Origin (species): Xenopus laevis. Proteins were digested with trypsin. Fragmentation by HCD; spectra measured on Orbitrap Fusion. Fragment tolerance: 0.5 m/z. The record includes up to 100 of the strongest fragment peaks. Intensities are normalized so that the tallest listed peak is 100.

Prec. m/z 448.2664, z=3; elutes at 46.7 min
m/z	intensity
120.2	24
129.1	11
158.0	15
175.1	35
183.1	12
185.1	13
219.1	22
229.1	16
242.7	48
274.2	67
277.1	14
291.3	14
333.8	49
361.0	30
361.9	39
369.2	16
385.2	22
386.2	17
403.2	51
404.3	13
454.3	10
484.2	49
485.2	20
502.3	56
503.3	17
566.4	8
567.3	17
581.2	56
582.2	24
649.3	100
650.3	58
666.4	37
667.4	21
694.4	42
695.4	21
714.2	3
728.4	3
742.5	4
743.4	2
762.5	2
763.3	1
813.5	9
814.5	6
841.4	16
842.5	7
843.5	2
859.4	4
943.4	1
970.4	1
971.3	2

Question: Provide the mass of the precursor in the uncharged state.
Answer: From (m/z − 1.00728) × 3 we get 1341.777 Da.

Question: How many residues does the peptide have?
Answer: Its length is 11 residues.

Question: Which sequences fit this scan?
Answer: VLRDPIFVEVR
Match confidence: near certain
Close rivals: none

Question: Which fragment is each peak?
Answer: 120.2 = Imm-F | 158.0 = y1-NH3 | 175.1 = y1 | 185.1 = a2 or b3^2 | 242.7 = b4^2 | 274.2 = y2 | 291.3 = b5^2 | 369.2 = b3 | 385.2 = y3-H2O | 403.2 = y3 | 404.3 = y3 iso1 | 484.2 = b4 | 502.3 = y4 | 503.3 = y4 iso1 | 581.2 = b5 | 582.2 = b5 iso1 | 649.3 = y5 | 694.4 = b6 | 695.4 = b6 iso1 | 762.5 = y6 | 841.4 = b7 | 842.5 = b7 iso1 | 859.4 = y7

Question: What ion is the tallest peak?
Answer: That's y5 at m/z 649.3, in other words the last 5 residues (FVEVR), charge 1+.

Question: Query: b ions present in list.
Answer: b3, b4, b5, b6 and b7.

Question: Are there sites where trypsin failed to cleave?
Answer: 1 missed, following R3.

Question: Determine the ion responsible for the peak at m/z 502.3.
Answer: m/z 502.3 is y4: the last 4 residues (VEVR), charge 1+.